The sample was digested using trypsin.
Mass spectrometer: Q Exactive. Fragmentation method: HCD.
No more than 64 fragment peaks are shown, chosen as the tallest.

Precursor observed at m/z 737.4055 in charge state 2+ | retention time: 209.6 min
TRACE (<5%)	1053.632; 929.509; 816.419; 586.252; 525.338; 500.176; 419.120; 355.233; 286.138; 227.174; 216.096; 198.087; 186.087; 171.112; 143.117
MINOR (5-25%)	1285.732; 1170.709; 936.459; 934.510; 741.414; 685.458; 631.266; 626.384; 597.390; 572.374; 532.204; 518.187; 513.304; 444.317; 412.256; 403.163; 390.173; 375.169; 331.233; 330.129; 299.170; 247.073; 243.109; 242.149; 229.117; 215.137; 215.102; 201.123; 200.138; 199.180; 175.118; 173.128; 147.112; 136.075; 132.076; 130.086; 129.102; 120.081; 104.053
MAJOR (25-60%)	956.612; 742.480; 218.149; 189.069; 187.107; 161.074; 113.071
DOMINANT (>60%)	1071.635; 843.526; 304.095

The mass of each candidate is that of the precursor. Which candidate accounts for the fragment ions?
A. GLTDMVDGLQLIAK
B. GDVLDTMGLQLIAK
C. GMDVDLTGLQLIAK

(C)

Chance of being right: 90%
Fragment ions:
147.112: y1
218.149: y2
331.233: y3
444.317: y4
572.374: y5
685.458: y6
742.480: y7
843.526: y8
956.612: y9
1071.635: y10
1170.709: y11
1285.732: y12
189.069: b2
304.095: b3
403.163: b4
518.187: b5
129.102: y1-18
130.086: y1-17
200.138: y2-18
201.123: y2-17
1053.632: y10-18
500.176: b5-18
161.074: a2
375.169: a4
143.117: GL-28 internal
171.112: GL internal
187.107: DV-28 internal
199.180: LI-28 internal
215.102: DV internal
215.137: LT internal
227.174: LI internal
229.117: DL internal
242.149: LQ internal
247.073: MD internal
299.170: GLQ internal
330.129: DVD internal
355.233: LQL internal
412.256: GLQL internal
104.053: immonium M